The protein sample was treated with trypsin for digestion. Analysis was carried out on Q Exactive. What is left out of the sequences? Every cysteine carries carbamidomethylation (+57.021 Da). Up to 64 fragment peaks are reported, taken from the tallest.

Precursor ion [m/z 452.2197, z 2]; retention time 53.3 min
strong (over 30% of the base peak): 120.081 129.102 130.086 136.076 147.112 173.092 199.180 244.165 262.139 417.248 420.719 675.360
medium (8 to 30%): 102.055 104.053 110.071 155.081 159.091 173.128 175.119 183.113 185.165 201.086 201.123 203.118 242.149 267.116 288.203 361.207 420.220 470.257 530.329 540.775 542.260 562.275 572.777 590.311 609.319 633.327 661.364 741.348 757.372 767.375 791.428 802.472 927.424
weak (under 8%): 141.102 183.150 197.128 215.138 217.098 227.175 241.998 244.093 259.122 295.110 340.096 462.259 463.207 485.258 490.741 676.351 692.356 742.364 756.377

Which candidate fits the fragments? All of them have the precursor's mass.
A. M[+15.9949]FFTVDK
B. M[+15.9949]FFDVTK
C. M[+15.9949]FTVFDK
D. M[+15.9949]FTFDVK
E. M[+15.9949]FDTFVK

A.

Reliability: very high, 99%
Peak annotations: immonium F = 120.081, y(1) = 147.112, y(1)-H2O = 129.102, y(2) = 262.139, y(1)-NH3 = 130.086, a(2) = 267.116, y(5) = 609.319, y(3) = 361.207, immonium M = 104.053, precursor-CH4SO(2+) = 420.220, y(4) = 462.259, b(2) = 295.110